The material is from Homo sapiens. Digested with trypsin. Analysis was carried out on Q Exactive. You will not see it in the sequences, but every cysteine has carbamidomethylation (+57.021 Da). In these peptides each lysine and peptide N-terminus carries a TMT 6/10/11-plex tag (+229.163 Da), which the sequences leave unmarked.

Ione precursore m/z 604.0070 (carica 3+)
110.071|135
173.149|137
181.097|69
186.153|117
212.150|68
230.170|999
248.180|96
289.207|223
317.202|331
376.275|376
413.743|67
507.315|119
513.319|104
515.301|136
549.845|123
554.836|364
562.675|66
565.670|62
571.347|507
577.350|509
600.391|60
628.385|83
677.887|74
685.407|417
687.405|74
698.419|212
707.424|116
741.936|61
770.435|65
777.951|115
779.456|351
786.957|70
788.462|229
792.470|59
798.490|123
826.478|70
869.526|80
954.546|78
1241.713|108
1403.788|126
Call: SPTLGIART(ph)PMK (0.99)
Matched intensity: 59%; Backbone bonds with an ion: 9 of 11; Source protein: Cell division cycle-associated protein 3 (CDCA3, Q99618); Location: 68-79; Neutral mass: 1808.999 Da
Assignments:
376.275 → y1
507.315 → y2
317.202 → b1
515.301 → b3
628.385 → b4
685.407 → b5
798.490 → b6
869.526 → b7
513.319 → b8++
687.405 → y4-H3PO4
698.419 → y11-H3PO4++
554.836 → b9-H3PO4++
289.207 → a1
600.391 → a4
571.347 → parent-H3PO4+++
230.170 → whole tag